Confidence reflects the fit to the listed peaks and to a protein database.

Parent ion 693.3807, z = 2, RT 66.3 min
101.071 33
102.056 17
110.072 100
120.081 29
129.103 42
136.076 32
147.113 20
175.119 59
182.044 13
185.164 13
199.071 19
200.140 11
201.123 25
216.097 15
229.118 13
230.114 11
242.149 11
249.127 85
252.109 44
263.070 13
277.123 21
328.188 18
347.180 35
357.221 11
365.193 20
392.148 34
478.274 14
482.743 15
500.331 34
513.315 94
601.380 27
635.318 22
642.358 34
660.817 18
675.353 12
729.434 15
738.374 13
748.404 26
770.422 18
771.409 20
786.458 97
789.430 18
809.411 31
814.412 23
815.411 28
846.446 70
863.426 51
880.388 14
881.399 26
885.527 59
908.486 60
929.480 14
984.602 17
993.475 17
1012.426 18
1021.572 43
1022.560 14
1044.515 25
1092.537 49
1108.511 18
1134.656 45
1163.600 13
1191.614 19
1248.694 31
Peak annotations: 175.119 -> y1, 738.374 -> y6, 809.411 -> y7, 908.486 -> y8, 1021.572 -> y9, 1134.656 -> y10, 1248.694 -> y11, 252.109 -> b2, 365.193 -> b3, 478.274 -> b4, 347.180 -> b3-H2O, 110.072 -> imm(H), 136.076 -> imm(Y)
ID: HNLIVASYDVVR
Reliability: 99%
Molecular formula: C62H100N18O18
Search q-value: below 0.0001
Neutral mass: 1384.747 Da
Residues whose order the peaks leave open: S7-V11

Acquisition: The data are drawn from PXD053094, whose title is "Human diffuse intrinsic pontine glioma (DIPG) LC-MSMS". Source organism: Homo sapiens. The sample: material: anti-Flag immunoprecipitate from whole-cell lysate; extract: Flag affinity pull-down, SDS-PAGE gel bands. The sample was digested using trypsin. Note that the data were acquired on Q Exactive HF with HCD fragmentation.